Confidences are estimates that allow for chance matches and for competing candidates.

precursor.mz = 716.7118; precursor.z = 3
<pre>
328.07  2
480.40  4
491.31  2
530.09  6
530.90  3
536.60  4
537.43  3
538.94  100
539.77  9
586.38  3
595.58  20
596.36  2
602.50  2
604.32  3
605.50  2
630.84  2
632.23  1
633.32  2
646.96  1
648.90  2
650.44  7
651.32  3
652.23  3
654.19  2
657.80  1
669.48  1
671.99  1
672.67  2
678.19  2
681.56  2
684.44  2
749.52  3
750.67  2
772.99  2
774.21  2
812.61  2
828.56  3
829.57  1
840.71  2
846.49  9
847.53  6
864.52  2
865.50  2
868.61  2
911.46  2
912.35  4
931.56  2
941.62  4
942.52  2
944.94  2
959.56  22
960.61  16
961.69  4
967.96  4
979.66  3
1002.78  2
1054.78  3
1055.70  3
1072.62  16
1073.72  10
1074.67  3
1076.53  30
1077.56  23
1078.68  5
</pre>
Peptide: ITFEILEIIPDDVNQNFK, probability 0.99
Mods: none; Elemental formula: C99H154N22O31; Intensity explained: 71%; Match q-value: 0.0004; Protein match: Protein p97 cilium adhesin (P97, Q601L9); Residues: 115-132; Protein's organism: Mesomycoplasma hyopneumoniae; Observed mass: 2147.114 Da; Order not fixed by the main ion series: I1-I5, L6-E7, P10-D11, N14-K18
Peaks accounted for:
| m/z | ion |
|---|---|
| 538.94 | y9^2 |
| 595.58 | y10^2 |
| 604.32 | b5 |
| 650.44 | y5 |
| 651.32 | y5+i |
| 749.52 | y6 |
| 828.56 | b7-H2O |
| 829.57 | b7-H2O+i |
| 846.49 | b7 |
| 847.53 | b7+i |
| 864.52 | y7 |
| 941.62 | b8-H2O |
| 942.52 | b8-H2O+i |
| 959.56 | b8 |
| 960.61 | b8+i |
| 1072.62 | b9 |
| 1073.72 | b9+i |
| 1076.53 | y9 |
| 1077.56 | y9+i |

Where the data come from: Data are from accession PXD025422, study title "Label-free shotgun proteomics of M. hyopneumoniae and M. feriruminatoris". The study's record names Mesomycoplasma hyopneumoniae 232 and Mycoplasma feriruminatoris. Conditions of this sample: strain: 232; material: cells; medium: Hayflick medium without glucose with 0.5% sodium pyruvate; time: 48 h growth. The proteins were cleaved with trypsin. Tandem mass spectra were obtained on LTQ Orbitrap Velos by means of CID fragmentation. Fragment tolerance: 0.5 m/z.